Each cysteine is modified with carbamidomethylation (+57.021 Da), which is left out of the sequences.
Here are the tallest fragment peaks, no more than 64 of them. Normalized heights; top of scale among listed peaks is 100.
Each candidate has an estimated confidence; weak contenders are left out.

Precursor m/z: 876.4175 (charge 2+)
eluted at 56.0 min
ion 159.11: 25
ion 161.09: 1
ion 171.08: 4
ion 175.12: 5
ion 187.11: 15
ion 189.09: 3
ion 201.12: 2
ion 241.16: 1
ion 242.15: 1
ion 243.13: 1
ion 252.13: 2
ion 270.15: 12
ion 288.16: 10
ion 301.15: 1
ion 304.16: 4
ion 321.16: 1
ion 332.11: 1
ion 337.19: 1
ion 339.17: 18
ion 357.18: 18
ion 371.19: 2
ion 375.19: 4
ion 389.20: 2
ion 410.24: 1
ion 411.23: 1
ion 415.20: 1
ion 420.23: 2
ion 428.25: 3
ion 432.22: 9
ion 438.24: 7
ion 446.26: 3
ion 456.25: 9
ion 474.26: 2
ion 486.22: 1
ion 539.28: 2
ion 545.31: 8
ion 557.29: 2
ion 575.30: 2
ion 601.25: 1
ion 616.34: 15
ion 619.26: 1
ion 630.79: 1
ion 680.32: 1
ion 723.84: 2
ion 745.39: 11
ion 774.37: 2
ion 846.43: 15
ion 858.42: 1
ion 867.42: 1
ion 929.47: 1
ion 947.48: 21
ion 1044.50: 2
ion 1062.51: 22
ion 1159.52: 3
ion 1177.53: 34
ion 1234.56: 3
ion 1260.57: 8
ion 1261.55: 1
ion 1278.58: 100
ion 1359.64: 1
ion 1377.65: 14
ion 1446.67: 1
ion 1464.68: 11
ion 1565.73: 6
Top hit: SVTSVTDDTTEALQER (prob. 0.99)
Formula: C70H118N20O32
Precursor error: -0.9 ppm
Intensity explained: 90%
Cleavages seen: 14 of 15
Species: Pisum sativum
Identified fragments: a(2) 159.11; internal TS-CO 161.09; internal TS-H2O 171.08; y(1) 175.12; b(2) 187.11; internal TS 189.09; internal VT 201.12; internal LQ 242.15; b(3)-H2O 270.15; b(3) 288.16; y(2) 304.16; internal TDD 332.11; b(4)-H2O 357.18; internal LQE 371.19; b(4) 375.19; internal TSVT 389.20; y(3)-NH3 415.20; y(3) 432.22; a(5) 446.26; b(5)-H2O 456.25; b(5) 474.26; y(4) 545.31; b(6)-H2O 557.29; b(6) 575.30; y(5) 616.34; y(11)-H2O++ 630.79; y(12)-H2O++ 680.32; y(13)-H2O++ 723.84; y(6) 745.39; y(14)-H2O++ 774.37; y(7) 846.43; p-H2O++ 867.42; y(8)-H2O 929.47; y(8) 947.48; y(9)-H2O 1044.50; y(9) 1062.51; y(10)-H2O 1159.52; y(10) 1177.53; y(11)-H2O 1260.57; y(11)-NH3 1261.55; y(11) 1278.58; y(12)-H2O 1359.64; y(12) 1377.65; y(13)-H2O 1446.67; y(13) 1464.68; y(14) 1565.73

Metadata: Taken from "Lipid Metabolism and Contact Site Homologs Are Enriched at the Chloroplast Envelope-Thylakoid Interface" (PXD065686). Species sampled: Lathyrus oleraceus. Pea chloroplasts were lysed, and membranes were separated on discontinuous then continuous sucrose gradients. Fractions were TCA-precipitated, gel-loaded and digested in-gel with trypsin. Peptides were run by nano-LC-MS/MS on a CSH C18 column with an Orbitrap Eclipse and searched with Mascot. Digestion enzyme: trypsin. The data come from Orbitrap Eclipse.